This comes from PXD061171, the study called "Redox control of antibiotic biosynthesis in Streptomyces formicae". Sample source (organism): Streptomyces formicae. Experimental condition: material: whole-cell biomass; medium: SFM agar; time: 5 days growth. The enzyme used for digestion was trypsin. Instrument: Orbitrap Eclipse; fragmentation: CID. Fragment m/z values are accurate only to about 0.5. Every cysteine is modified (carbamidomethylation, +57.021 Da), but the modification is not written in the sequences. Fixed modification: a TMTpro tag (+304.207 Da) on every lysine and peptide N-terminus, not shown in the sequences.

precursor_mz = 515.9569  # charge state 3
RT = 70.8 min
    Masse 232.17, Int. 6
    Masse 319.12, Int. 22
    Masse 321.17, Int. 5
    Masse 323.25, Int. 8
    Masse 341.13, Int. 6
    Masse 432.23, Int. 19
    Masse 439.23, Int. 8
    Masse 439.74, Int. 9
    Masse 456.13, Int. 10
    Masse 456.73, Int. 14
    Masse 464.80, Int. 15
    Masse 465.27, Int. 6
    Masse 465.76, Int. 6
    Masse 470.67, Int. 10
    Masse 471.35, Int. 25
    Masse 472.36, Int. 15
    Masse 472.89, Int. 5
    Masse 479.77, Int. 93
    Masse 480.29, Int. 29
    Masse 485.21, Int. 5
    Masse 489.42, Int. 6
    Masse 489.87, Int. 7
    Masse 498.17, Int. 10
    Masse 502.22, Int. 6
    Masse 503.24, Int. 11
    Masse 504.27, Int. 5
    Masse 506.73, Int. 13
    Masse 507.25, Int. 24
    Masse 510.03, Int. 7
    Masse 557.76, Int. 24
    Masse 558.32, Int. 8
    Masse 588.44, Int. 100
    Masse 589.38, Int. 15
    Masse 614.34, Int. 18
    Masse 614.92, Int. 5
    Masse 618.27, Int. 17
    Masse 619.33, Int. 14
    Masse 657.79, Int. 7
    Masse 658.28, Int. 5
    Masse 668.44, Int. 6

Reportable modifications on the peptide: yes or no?
No reportable modification.

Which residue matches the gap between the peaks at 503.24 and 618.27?
The two peaks differ by 115.03; this matches aspartate (D), residue mass 115.03.

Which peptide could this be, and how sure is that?
LGLPNEDALSGR (very strong)

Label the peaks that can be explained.
mz,ion
232.17,y2 +GR
319.12,y3 +S
432.23,y4 +L
503.24,y5 +A
618.27,y6 +D
479.77,y9++ +PNE
588.44,b3 +LGL
464.80,b6++ +PNE
557.76,b8++ +DA
614.34,b9++ +L
657.79,b10++ +S
485.21,y5-H2O
589.38,b3 iso1

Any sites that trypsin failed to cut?
Missed sites: 0.

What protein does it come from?
Thioredoxin reductase (KY5_4053, A0A291QBI7), residues 120 to 131.

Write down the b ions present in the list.
b3, b6, b8, b9 and b10.